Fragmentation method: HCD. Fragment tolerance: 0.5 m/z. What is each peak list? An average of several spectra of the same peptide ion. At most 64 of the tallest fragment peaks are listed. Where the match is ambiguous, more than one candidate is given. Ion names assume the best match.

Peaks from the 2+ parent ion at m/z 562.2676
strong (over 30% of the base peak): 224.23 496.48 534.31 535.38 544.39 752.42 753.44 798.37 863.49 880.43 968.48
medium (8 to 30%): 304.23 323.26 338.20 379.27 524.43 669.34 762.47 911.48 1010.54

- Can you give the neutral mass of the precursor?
  1122.521 Da, calculated as (m/z − 1.00728) × 2.

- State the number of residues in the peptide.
  The peptide has 10 residues.

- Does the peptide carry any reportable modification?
  No, nothing to report.

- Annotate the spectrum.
  y5 (534.31), y7 +FA (752.42), y8 +Q (880.43), b7 (798.37), b8 +L (911.48), b9 +G (968.48), y4-H2O (379.27), y5 iso1 (535.38), y7 iso1 (753.44)

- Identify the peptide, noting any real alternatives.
  NEQFAHALGH
Match probability: 0.99
Runners-up: nothing close

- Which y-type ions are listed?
  y5, y7 and y8.

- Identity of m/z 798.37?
  m/z 798.37 corresponds to b7, i.e. the first 7 residues (NEQFAHA), charge 1+.

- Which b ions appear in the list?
  b7, b8 and b9.